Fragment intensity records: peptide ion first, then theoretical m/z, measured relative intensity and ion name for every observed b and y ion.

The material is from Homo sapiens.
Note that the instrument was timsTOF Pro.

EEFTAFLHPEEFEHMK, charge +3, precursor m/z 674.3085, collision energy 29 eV
507.209 46 b4
592.264 43 y9(2+)
648.806 100 y10(2+)
722.340 82 y11(2+)
757.858 27 y12(2+)
808.382 44 y13(2+)
881.917 56 y14(2+)
1046.461 27 y8
1072.510 26 b9
1183.520 45 y9
1296.604 55 y10

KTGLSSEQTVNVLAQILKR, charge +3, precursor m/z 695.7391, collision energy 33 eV
287.171 79 b3
303.214 62 y2
400.255 87 b4
416.298 10 y3
421.285 100 y7(2+)
470.819 47 y8(2+)
487.287 52 b5
529.382 26 y4
573.293 48 b11(2+)
577.374 30 y10(2+)
622.828 87 b12(2+)
657.441 52 y5
679.370 45 b13(2+)
703.362 11 b7
728.478 41 y6
799.965 47 y14(2+)
831.421 24 b8
841.562 36 y7
900.023 48 y16(2+)
928.534 25 y17(2+)
932.468 48 b9
940.630 24 y8
979.057 57 y18(2+)
1031.537 40 b10
1054.673 11 y9
1244.648 26 b12
1254.789 11 y11
1428.769 37 b14

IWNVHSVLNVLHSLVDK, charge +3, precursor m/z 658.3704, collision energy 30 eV
300.171 8 b2
349.695 43 y6(2+)
414.214 30 b3
474.292 6 y4
512.793 50 y9(2+)
513.282 8 b4
532.288 45 b9(2+)
561.324 39 y5
650.341 29 b5
662.385 23 y12(2+)
698.383 61 y6
730.915 71 y13(2+)
737.373 66 b6
780.449 36 y14(2+)
811.467 25 y7
836.441 16 b7
837.470 51 y15(2+)
856.486 47 b15(2+)
930.510 100 y16(2+)
949.525 22 b8
1063.568 17 b9
1137.663 15 y10
1162.637 25 b10
1275.721 7 b11
1323.763 7 y12

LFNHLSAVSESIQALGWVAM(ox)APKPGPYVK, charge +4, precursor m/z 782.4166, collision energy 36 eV
506.297 73 y4
552.299 38 y10(2+)
587.818 31 y11(2+)
593.299 37 b11(2+)
625.346 56 b5
637.352 48 y12(2+)
649.841 57 b12(2+)
660.372 27 y6
712.378 44 b6
713.870 32 b13(2+)
749.388 85 b14(2+)
758.903 45 y14(2+)
783.415 37 b7
788.466 10 y7
815.445 44 y15(2+)
834.441 17 b16(2+)
850.963 65 y16(2+)
882.483 59 b8
885.519 9 y8
914.993 80 y17(2+)
956.556 34 y9
969.515 41 b9
971.535 40 y18(2+)
1098.558 19 b10
1103.592 19 y10
1123.088 100 y21(2+)
1174.629 17 y11
1185.590 17 b11
1251.657 10 y24(2+)
1273.697 20 y12
1298.674 50 b12

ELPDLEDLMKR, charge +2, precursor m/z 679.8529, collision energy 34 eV
243.134 34 b2
303.214 66 y2
434.254 66 y3
455.214 51 b4
547.338 100 y4
568.298 20 b5
662.365 45 y5
791.408 23 y6
904.492 41 y7
1019.519 22 y8
1116.572 65 y9

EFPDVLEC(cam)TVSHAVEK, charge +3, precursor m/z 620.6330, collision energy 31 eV
277.118 9 b2
335.680 81 y6(2+)
375.224 20 y3
515.753 54 y9(2+)
580.274 93 y10(2+)
583.320 11 y5
588.266 40 b5
636.816 22 y11(2+)
670.352 100 y6
686.350 46 y12(2+)
701.350 37 b6
743.864 47 y13(2+)
769.420 42 y7
792.390 67 y14(2+)
792.872 34 b14(2+)
870.468 43 y8
1030.499 23 y9
1159.541 40 y10
1272.625 38 y11